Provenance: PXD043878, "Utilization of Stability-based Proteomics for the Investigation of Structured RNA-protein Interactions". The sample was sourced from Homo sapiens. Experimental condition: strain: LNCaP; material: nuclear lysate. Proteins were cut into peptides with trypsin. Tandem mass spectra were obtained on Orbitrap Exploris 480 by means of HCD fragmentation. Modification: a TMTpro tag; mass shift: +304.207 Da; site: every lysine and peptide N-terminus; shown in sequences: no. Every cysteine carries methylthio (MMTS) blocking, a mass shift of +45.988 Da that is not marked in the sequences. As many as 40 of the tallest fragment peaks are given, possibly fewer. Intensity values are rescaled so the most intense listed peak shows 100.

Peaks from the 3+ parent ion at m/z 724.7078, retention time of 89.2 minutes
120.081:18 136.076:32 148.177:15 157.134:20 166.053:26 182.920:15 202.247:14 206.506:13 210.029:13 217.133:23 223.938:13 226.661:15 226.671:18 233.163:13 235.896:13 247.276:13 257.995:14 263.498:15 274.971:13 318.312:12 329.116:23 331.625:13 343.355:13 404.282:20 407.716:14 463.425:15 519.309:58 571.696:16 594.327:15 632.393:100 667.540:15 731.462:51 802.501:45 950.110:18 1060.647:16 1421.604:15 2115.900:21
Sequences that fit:
  VDIVAINDPFIDLNYM[+15.9949] 0.90
Formula: C93[13C]7H155N19[15N]2O30S
Calculated mass: 2171.1145 Da
Error: -5.9 ppm
Backbone bonds with an ion: 7 of 15
Protein match: Glyceraldehyde-3-phosphate dehydrogenase (GAPDH, P04406)
Protein's organism: Homo sapiens
Observed mass: 2171.102 Da
Specificity: one end was not made by the enzyme
Order taken from the database: I6-N14
Identified fragments:
mz,ion
120.08,imm. F
136.08,imm. Y
166.05,y1
329.12,y2
404.28,b1
519.31,b2
632.39,b3
731.46,b4
802.50,b5